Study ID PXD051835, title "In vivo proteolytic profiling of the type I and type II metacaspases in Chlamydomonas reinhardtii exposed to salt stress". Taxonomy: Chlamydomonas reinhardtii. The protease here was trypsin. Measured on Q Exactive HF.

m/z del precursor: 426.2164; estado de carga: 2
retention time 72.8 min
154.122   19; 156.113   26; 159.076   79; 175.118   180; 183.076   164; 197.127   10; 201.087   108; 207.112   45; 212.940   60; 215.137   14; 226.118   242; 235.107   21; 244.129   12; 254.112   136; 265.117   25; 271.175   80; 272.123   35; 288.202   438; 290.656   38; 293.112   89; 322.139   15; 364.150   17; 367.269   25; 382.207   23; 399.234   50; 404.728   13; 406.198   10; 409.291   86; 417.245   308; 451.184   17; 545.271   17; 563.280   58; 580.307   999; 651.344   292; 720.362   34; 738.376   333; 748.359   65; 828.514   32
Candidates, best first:
1) (ac)-ASAYEIR, probability 99%
PTMs: acetylation on the N-terminus
Monoisotopic mass: 850.4185 Da
Share of listed intensity explained: 85%
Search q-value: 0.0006
Organism: Chlamydomonas reinhardtii
Observed mass: 850.418 Da
Assigned peaks:
154.122   19 (?); 156.113   26 (?); 159.076   79 (internal-SA); 175.118   180 (y1); 183.076   164 (b2-H2O); 197.127   10 (?); 201.087   108 (b2); 207.112   45 (internal-AY-CO); 212.940   60 (?); 215.137   14 (?); 226.118   242 (?); 235.107   21 (internal-AY); 244.129   12 (a3); 254.112   136 (b3-H2O); 265.117   25 (internal-YE-CO); 271.175   80 (y2-NH3); 272.123   35 (b3); 288.202   438 (y2); 290.656   38 (y4 2+); 293.112   89 (internal-YE); 322.139   15 (internal-SAY); 364.150   17 (internal-AYE); 367.269   25 (?); 382.207   23 (?); 399.234   50 (y3-H2O); 404.728   13 (?); 406.198   10 (internal-YEI); 409.291   86 (?); 417.245   308 (y3); 451.184   17 (internal-SAYE); 545.271   17 (?); 563.280   58 (y4-NH3); 580.307   999 (y4); 651.344   292 (y5); 720.362   34 (y6-H2O); 738.376   333 (y6); 748.359   65 (?); 828.514   32 (?)